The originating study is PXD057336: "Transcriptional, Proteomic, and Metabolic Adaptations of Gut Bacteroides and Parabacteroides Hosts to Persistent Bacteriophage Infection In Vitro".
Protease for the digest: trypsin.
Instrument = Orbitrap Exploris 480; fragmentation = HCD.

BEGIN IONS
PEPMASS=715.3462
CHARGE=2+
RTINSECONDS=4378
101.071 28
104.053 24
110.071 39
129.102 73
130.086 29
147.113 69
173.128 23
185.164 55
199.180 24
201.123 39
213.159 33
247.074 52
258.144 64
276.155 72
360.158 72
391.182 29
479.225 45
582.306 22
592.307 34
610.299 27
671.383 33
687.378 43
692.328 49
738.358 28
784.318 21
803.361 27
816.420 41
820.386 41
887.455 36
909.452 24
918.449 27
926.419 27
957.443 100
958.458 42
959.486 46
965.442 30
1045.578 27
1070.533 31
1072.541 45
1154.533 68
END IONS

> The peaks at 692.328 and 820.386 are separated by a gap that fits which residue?
The interval measures 128.058 and matches glutamine (Q), residue mass 128.059.

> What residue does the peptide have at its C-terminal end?
Lysine, symbol K.

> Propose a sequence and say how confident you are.
MDLLHQGMIDEK
Reliability: secure, 99%

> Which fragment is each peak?
y1 +K 147.113, y2 +E 276.155, y3 +D 391.182, y6 +GMI 692.328, y7 +Q 820.386, y8 +H 957.443, y8 2+ 479.225, y9 +L 1070.533, y10 2+ +L 592.307, b2 +MD 247.074, b3 +L 360.158, b5 +LH 610.299, b6 +Q 738.358, b8 +GM 926.419, b10 +ID 1154.533, y1-H2O 129.102, y1-NH3 130.086, y2-H2O 258.144, y7-NH3 803.361, a5 582.306, immonium Q 101.071, immonium M 104.053, immonium H 110.071